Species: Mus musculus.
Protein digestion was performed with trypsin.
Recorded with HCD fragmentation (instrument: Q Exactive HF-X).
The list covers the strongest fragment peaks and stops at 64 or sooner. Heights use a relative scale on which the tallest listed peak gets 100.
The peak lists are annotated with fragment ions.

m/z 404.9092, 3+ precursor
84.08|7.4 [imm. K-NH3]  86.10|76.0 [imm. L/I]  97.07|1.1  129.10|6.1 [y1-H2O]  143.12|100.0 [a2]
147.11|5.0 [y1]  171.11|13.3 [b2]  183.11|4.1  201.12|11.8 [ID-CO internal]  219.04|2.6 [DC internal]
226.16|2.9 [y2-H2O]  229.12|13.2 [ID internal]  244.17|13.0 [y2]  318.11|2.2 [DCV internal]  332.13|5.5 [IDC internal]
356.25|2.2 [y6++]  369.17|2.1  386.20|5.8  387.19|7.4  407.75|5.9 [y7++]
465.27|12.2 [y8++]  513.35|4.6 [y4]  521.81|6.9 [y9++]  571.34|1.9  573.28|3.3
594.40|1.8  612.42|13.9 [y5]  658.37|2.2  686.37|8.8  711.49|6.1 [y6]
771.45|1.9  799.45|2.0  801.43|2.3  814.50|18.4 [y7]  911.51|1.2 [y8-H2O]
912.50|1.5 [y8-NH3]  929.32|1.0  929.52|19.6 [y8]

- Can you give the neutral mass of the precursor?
  1211.706 Da, obtained as 3 × (m/z − 1.00728).

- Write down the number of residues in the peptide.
  The peptide has 11 residues.

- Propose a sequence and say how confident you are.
  GIIDCVVRIPK
Confidence in the match: very high, 99%
Runners-up: nothing close

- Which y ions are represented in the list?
  y1, y2, y4, y5, y6, y7, y8 and y9.